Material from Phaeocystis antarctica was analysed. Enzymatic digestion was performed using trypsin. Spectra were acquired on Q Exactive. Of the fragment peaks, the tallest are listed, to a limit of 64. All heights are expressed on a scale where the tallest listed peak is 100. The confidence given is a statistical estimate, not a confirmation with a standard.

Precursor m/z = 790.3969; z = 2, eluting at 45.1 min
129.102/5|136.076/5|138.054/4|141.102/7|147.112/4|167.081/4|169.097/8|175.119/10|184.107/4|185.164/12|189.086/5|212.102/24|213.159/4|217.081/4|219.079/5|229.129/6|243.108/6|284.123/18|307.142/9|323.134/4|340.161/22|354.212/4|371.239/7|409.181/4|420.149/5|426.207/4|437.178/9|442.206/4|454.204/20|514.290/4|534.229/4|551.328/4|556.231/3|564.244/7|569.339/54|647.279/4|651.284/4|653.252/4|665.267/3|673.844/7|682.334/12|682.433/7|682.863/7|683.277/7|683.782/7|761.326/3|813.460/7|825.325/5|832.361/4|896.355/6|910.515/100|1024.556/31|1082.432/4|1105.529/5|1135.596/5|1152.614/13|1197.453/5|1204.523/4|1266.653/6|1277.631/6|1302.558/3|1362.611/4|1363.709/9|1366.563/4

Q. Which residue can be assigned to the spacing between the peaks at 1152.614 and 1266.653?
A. Delta = 114.039; match: asparagine (N) (residue mass 114.043).

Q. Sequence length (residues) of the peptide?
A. 14 residues long.

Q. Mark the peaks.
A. y8 at 910.515; y5 at 569.339; y9 at 1024.556; internal-PN at 212.102; internal-PNQ at 340.161; internal-PNQN at 454.204; y10 at 1152.614; y1 at 175.119; y12 at 1363.709; y3 at 371.239; y12-NH3^2 at 673.844; y7 at 813.460; y11 at 1266.653; internal-NQ at 243.108; y10-NH3 at 1135.596; a2 at 189.086; y3-NH3 at 354.212; b2 at 217.081; y5-H2O at 551.328; b6-NH3 at 653.252; internal-PN-CO at 184.107; b5 at 556.231

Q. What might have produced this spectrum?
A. SEPNQNPMLPTPVR (99%)

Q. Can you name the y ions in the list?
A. y1, y3, y5, y7, y8, y9, y10, y11 and y12.

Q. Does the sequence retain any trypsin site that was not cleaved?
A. The peptide contains none.